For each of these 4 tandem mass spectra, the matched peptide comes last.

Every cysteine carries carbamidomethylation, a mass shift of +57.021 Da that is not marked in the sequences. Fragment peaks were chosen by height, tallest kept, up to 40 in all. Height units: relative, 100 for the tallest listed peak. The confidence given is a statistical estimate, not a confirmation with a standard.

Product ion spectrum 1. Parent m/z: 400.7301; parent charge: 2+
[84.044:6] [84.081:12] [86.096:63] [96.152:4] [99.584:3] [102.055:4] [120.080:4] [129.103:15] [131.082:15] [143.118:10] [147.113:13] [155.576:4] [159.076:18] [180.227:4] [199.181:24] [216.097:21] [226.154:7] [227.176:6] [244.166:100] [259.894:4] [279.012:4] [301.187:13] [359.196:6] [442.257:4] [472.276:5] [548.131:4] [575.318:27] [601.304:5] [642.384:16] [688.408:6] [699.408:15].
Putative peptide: TGGIIDPK (90%); else TGGLIDPK (10%)
Monoisotopic mass: 799.4440 Da | Mass error: +2.1 ppm | Bonds covered: 7 of 7 | Observed mass: 799.446 Da
Explained peaks, taking the likeliest candidate:
147.113: y1
244.166: y2
359.196: y3
472.276: y4
642.384: y6
699.408: y7
159.076: b2
216.097: b3
129.103: y1-H2O
226.154: y2-H2O
131.082: a2
199.181: int(II-CO)
227.176: int(II)
84.081: immonium K-NH3
86.096: immonium L/I

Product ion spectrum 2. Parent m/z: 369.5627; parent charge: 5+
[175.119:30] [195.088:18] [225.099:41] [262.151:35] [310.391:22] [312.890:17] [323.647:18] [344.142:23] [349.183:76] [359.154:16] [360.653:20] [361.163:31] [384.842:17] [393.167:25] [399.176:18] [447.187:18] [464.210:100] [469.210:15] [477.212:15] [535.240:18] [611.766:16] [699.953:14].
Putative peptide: SHHEDRAGHGHSADSSR isolated at M+1 (90%)
Monoisotopic mass: 1841.7902 Da | Bonds covered: 7 of 16 | Observed mass: 1842.777 Da (M+1 peak)
Explained peaks:
175.119: y1
262.151: y2
349.183: y3
464.210: y4
477.212: y9²⁺
361.163: y11³⁺
225.099: b2
447.187: y4-NH3
344.142: b3-H2O
195.088: int(GH)

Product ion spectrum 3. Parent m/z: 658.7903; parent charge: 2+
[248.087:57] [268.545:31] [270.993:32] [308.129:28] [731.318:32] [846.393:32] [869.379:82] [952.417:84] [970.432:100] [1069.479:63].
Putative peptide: GEQRDPGETVGGD (90%)
Monoisotopic mass: 1315.5640 Da | Mass error: +1.5 ppm | Bonds covered: 4 of 12 | Observed mass: 1315.566 Da
Explained peaks:
248.087: y3
731.318: y8
869.379: b8
970.432: b9
1069.479: b10
952.417: b9-H2O

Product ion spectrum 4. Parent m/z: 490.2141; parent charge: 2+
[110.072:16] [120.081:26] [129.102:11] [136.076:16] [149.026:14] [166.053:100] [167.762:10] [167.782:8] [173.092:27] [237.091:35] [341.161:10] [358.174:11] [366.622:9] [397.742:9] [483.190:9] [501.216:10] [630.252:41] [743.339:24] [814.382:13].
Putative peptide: FSHEEIAM(ox) (99%)
Monoisotopic mass: 978.4117 Da | Mass error: +2.0 ppm | Bonds covered: 4 of 7 | Observed mass: 978.414 Da
Explained peaks:
166.053: y1
237.091: y2
501.216: b4
630.252: b5
743.339: b6
814.382: b7
173.092: y2-CH4SO
483.190: b4-H2O
110.072: immonium H
120.081: immonium F

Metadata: Protease used: trypsin. MS instrument: Orbitrap Exploris 480 | fragmentation: HCD.